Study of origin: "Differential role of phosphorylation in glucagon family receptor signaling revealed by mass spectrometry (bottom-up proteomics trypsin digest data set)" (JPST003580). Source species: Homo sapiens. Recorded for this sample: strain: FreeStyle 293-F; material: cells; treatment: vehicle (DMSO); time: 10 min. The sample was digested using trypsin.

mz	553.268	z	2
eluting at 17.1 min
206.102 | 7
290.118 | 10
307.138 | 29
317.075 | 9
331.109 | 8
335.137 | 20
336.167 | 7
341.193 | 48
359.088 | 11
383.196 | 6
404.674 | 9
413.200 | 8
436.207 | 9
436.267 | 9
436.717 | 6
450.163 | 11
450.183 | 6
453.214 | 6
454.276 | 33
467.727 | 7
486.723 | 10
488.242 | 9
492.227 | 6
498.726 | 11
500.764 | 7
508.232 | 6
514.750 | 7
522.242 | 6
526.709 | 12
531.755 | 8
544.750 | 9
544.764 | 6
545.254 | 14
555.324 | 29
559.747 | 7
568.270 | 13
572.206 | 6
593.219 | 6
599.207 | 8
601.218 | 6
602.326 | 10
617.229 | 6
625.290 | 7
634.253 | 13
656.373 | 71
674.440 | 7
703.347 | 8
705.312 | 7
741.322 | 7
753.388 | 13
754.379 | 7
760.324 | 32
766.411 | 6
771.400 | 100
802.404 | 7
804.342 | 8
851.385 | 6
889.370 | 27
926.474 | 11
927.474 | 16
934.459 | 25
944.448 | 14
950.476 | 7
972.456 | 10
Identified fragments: {"341.193": "y3 +HGK", "454.276": "y4 +I", "555.324": "y5 +T", "656.373": "y6 +T", "771.400": "y7 +D", "934.459": "y8 +Y", "467.727": "y8^2", "335.137": "b2 +[Carbamidomethyl]-NY", "450.163": "b3 +D", "436.267": "y4-18", "753.388": "y7-18", "754.379": "y7-17", "634.253": "b5-18", "307.138": "a2", "544.750": "prec-17^2"}
Possible sequences: {"[Carbamidomethyl]-NYDTTIHGK": 0.85}
PTMs: carbamidomethylation on the N-terminus
Explained intensity: 49%
Backbone bonds with an ion: 6 of 8
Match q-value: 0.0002
Protein's organism: Homo sapiens
Residues whose order the peaks leave open: H7-K9